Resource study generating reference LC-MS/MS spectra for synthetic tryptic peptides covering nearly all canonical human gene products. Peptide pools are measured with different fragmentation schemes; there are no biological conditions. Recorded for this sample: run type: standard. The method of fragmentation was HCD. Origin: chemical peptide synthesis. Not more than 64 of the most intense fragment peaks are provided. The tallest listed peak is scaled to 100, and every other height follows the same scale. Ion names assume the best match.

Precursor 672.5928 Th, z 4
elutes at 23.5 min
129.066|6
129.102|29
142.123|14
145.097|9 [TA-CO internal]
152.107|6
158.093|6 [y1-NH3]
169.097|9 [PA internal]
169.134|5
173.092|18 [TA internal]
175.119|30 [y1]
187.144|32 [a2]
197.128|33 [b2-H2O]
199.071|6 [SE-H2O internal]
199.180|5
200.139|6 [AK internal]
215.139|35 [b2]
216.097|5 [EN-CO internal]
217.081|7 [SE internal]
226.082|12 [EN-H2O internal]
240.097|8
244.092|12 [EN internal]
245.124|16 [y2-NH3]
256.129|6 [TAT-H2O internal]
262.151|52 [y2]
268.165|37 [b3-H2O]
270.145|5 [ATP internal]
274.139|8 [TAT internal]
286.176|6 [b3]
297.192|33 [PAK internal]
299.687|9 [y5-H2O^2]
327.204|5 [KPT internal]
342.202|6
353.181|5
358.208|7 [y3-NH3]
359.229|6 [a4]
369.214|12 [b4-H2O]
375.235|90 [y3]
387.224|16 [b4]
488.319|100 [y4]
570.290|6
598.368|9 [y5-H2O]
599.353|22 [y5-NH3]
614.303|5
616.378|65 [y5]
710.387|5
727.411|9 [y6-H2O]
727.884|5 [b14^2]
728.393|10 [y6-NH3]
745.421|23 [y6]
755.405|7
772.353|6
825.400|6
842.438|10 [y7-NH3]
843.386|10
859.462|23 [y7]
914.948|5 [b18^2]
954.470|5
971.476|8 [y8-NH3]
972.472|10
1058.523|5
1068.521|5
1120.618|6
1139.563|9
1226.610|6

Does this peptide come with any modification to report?
None.

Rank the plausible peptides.
LTATPAKPTKSENDASSENEQLLSR (prob. 99%)

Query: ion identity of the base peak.
m/z 488.319 = y4; the last 4 residues (LLSR), charge 1+.

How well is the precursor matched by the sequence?
Error +0.4 ppm vs. calculated m/z 672.5925.

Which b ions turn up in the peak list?
b2, b3, b4, b14 and b18.